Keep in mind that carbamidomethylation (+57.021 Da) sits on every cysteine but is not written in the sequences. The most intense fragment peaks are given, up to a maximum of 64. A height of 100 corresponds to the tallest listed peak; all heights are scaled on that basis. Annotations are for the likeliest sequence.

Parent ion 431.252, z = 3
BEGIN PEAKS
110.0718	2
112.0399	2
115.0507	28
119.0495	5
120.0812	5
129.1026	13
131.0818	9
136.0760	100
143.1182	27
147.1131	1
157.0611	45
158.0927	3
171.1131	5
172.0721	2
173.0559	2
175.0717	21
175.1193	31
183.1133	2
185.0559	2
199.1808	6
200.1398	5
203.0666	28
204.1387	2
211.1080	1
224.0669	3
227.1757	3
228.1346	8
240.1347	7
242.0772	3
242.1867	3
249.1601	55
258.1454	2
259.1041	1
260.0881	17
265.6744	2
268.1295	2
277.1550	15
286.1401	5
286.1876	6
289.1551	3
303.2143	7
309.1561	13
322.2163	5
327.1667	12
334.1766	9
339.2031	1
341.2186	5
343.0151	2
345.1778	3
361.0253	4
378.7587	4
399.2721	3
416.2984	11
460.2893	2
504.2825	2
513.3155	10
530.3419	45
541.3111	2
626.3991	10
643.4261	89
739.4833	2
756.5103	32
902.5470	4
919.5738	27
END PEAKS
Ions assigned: 136.0760 is imm Y | 143.1182 is internal-GI-CO | 158.0927 is y1-NH3 | 171.1131 is internal-GI | 173.0559 is internal-DG | 175.0717 is a2 | 175.1193 is y1 | 185.0559 is b2-H2O | 199.1808 is internal-II-CO | 200.1398 is y3-NH3++ | 203.0666 is b2 | 227.1757 is internal-II | 228.1346 is internal-IN | 242.0772 is b3-H2O | 242.1867 is internal-LK | 249.1601 is internal-IY-CO | 260.0881 is b3 | 265.6744 is y4++ | 277.1550 is internal-IY | 286.1401 is internal-DGI | 286.1876 is y2-NH3 | 303.2143 is y2 | 322.2163 is y5++ | 334.1766 is internal-GIY | 341.2186 is internal-IIN | 378.7587 is y6++ | 399.2721 is y3-NH3 | 416.2984 is y3 | 460.2893 is y7++ | 504.2825 is internal-YIIN | 513.3155 is y4-NH3 | 530.3419 is y4 | 626.3991 is y5-NH3 | 643.4261 is y5 | 739.4833 is y6-NH3 | 756.5103 is y6 | 902.5470 is y7-NH3 | 919.5738 is y7
Proposed peptide: SDGIYIINLKR
Estimated confidence: 99%
Modifications: none; Elemental formula: C58H98N16O17; Explained intensity: 78%; Backbone bonds with an ion: 9 of 10; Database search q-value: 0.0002; From protein: Small ribosomal subunit protein uS2 (Rpsa, P14206); Protein positions: 43-53; Taxon: Mus musculus; Stretches of unproven order: S1-D2

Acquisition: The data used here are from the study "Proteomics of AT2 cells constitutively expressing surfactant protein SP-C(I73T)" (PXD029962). The sample under study is from Mus musculus. The protein sample was treated with trypsin for digestion. The mass spectrometer used was Q Exactive HF, with HCD as the fragmentation method.